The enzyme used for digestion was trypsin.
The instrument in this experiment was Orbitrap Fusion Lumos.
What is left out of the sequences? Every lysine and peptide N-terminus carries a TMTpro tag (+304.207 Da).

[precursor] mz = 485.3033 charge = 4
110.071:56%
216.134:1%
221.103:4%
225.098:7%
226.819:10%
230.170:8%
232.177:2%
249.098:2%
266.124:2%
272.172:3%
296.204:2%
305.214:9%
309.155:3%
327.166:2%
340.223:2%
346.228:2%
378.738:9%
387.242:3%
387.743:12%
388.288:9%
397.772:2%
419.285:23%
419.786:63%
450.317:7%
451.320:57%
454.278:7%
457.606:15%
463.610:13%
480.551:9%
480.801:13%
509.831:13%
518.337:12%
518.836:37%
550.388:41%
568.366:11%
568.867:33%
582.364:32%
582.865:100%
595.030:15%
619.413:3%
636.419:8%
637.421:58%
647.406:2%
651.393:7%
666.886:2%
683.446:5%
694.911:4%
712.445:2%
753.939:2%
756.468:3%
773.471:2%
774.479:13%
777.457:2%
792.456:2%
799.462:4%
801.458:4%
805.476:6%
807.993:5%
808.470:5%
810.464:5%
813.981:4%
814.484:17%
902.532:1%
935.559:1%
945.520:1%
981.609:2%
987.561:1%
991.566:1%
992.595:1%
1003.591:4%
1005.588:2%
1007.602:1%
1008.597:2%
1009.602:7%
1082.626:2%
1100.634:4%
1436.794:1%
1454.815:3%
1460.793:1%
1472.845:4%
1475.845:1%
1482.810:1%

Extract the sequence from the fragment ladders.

Precursor record: m/z 485.3033 | charge 4+ | neutral mass 1937.184 Da.

y series from the C-terminal end, starting value H2O + H+ (19.018):
y1 451.320: +432.302 = K(+304.21)
y2 550.388: +99.068 = V
y3 637.421: +87.033 = S
y4 774.479: +137.058 = H
y5 902.532: +128.053 = Q
y6 1003.591: +101.059 = T
y7 1100.634: +97.043 = P
The gap from the last y ion to the whole peptide (MH+) is 837.56, which corresponds to tentatively K(+304.21) + T, after taking off the terminal +304.21, order unknown

What the steps support is (837.56 Da)PTQHSVK; they leave the rest open.

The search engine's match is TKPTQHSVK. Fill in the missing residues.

837.56: (+304.21)-TK(+304.21), 837.557 by calculation
Peptide mass: 1937.188 Da (calculated).

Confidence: 0.99
Identified fragments: y1 (451.320), y2 (550.388), y3 (637.421), y4 (774.479), y4 2+ (387.743), y5 (902.532), y6 (1003.591), y7 (1100.634), b2 2+ (419.786), b4 2+ (518.836), b5 2+ (582.865), b6 2+ (651.393), b7 2+ (694.911), b7 3+ (463.610), y3-H2O (619.413), y4-H2O (756.468), y4-H2O 2+ (378.738), y7-H2O (1082.626), b4-H2O 2+ (509.831), precursor-H2O 4+ (480.801), int(HS) (225.098), int(QH) (266.124), int(PTQ-H2O) (309.155), int(PTQ) (327.166), imm. H (110.071), tag ion (305.214)